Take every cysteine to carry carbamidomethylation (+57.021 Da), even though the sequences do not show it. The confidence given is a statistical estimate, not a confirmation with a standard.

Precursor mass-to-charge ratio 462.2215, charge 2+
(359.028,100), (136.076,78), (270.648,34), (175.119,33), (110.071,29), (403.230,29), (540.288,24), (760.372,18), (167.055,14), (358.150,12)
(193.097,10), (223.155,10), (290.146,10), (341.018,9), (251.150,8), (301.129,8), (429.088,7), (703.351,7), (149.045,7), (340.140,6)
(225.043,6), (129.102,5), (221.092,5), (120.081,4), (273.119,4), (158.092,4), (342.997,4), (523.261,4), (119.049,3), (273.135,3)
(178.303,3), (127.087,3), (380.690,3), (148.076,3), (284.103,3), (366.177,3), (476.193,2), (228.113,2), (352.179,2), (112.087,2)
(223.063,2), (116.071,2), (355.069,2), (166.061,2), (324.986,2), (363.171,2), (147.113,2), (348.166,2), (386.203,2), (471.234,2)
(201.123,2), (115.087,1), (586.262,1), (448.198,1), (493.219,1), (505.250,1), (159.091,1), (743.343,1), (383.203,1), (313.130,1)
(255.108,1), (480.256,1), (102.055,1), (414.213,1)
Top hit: YGYHIDR
Confidence: 99%
Calculated monoisotopic mass: 922.4297 Da
Share of listed intensity explained: 62%
Cleavages seen: 6 of 6
Order taken from the database: none
Assigned peaks:
(359.028,100) [?], (136.076,78) [immonium Y], (270.648,34) [y4^2], (175.119,33) [y1], (110.071,29) [immonium H], (403.230,29) [y3], (540.288,24) [y4], (760.372,18) [y6], (167.055,14) [?], (358.150,12) [int GYH]
(193.097,10) [a2], (223.155,10) [int HI-CO], (290.146,10) [y2], (341.018,9) [?], (251.150,8) [int HI], (301.129,8) [int YH], (429.088,7) [?], (703.351,7) [y5], (149.045,7) [?], (340.140,6) [?]
(225.043,6) [?], (129.102,5) [?], (221.092,5) [b2], (120.081,4) [?], (273.119,4) [y2-NH3], (158.092,4) [y1-NH3], (342.997,4) [?], (523.261,4) [y4-NH3], (119.049,3) [?], (273.135,3) [int YH-CO]
(178.303,3) [?], (127.087,3) [?], (380.690,3) [y6^2], (148.076,3) [?], (284.103,3) [?], (366.177,3) [int HID], (476.193,2) [?], (228.113,2) [?], (352.179,2) [y5^2], (112.087,2) [immonium R-NH3]
(223.063,2) [?], (116.071,2) [?], (355.069,2) [?], (166.061,2) [?], (324.986,2) [?], (363.171,2) [?], (147.113,2) [?], (348.166,2) [?], (386.203,2) [y3-NH3], (471.234,2) [int GYHI]
(201.123,2) [?], (115.087,1) [?], (586.262,1) [?], (448.198,1) [?], (493.219,1) [?], (505.250,1) [?], (159.091,1) [?], (743.343,1) [y6-NH3], (383.203,1) [?], (313.130,1) [?]
(255.108,1) [?], (480.256,1) [?], (102.055,1) [?], (414.213,1) [int YHI]

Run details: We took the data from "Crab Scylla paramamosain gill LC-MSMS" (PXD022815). Source species: Scylla paramamosain. Protease: trypsin. Spectra were recorded on Orbitrap Fusion Lumos using HCD fragmentation.